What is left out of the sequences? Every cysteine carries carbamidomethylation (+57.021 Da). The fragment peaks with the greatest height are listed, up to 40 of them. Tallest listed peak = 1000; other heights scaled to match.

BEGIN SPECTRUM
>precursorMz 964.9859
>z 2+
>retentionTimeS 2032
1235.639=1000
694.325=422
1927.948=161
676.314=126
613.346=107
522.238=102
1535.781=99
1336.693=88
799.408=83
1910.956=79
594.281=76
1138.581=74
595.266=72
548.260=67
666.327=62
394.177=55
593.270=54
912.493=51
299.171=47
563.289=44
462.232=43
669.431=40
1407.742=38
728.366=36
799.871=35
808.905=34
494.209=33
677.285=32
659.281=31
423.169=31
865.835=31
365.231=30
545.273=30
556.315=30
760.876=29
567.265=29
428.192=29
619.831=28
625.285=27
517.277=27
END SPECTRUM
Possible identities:
1. MYVQATPPEIADGNPGLR (0.99)
Modified residues: none
Molecular formula: C84H133N23O27S
Precursor error: +5.7 ppm
Intensity explained: 73%
Bonds covered: 10 of 17
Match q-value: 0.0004
Protein: Uncharacterized protein (CHLRE_16g668350v5, A8ISL9)
Position in protein: 246-263
Protein's organism: Chlamydomonas reinhardtii
Annotation: y5 (556.32) | y6 (613.35) | y7 (728.37) | y8 (799.41) | y9 (912.49) | y11 (1138.58) | y12 (1235.64) | y13 (1336.69) | y14 (1407.74) | y15 (1535.78) | b3 (394.18) | b4 (522.24) | b5 (593.27) | b6 (694.33) | b6-H2O (676.31) | b6-NH3 (677.29) | a6 (666.33) | internal-VQA (299.17) | internal-YVQA (462.23)

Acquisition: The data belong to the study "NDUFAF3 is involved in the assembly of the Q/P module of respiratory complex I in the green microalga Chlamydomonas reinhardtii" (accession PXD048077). The origin of the sample is Chlamydomonas reinhardtii. The study asks how mitochondrial complex I, including the ferredoxin bridge and carbonic anhydrase domain, is assembled in Chlamydomonas reinhardtii, focusing on the assembly factor NDUFAF3. Mitochondria from a strain with C-terminally 3xFLAG-tagged NDUFAF3 were used for anti-FLAG immunoprecipitations, compared with wild-type mitochondria. Protein G immunoprecipitations with or without TYKY antibodies were also run, and interacting proteins were identified by mass spectrometry. Recorded for this sample: material: purified mitochondria; extract: immunoprecipitation eluate. Peptides were produced with trypsin as the protease. Instrument | Q Exactive.